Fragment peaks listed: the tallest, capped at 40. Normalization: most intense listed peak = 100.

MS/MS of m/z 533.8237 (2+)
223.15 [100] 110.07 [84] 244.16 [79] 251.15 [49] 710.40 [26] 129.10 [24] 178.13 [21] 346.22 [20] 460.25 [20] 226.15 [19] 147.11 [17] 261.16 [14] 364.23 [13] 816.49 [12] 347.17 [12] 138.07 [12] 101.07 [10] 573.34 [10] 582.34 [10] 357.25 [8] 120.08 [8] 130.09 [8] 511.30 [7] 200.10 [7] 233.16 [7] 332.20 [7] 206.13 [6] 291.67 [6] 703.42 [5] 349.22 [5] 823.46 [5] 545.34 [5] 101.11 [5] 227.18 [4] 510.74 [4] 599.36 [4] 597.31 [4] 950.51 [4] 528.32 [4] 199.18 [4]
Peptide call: HIIFAQIPK
Match confidence: near certain
Alternative assignments: n/a
Mass error: -0.6 ppm
Matched intensity: 88%
Measured neutral mass: 1065.633 Da
Stretches of unproven order: H1-I2
Ions assigned:
223.15 [100](a2) 110.07 [84](imm H) 244.16 [79](y2) 251.15 [49](b2) 710.40 [26](b6) 129.10 [24](y1-H2O) 178.13 [21](unknown) 346.22 [20](b3-H2O) 460.25 [20](int(IFAQ)) 226.15 [19](y2-H2O) 147.11 [17](y1) 261.16 [14](int(IF)) 364.23 [13](b3) 816.49 [12](y7) 347.17 [12](int(FAQ)) 138.07 [12](unknown) 101.07 [10](imm Q) 573.34 [10](unknown) 582.34 [10](b5) 357.25 [8](y3) 120.08 [8](imm F) 130.09 [8](y1-NH3) 511.30 [7](b4) 200.10 [7](int(AQ)) 233.16 [7](int(IF-CO)) 332.20 [7](int(IFA)) 206.13 [6](unknown) 291.67 [6](b5 2+) 703.42 [5](y6) 349.22 [5](unknown) 823.46 [5](unknown) 545.34 [5](unknown) 101.11 [5](imm K) 227.18 [4](int(II)) 510.74 [4](unknown) 599.36 [4](unknown) 597.31 [4](unknown) 950.51 [4](unknown) 528.32 [4](unknown) 199.18 [4](int(II-CO))

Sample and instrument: The proteins had been digested by trypsin. These are HCD spectra acquired on Q Exactive.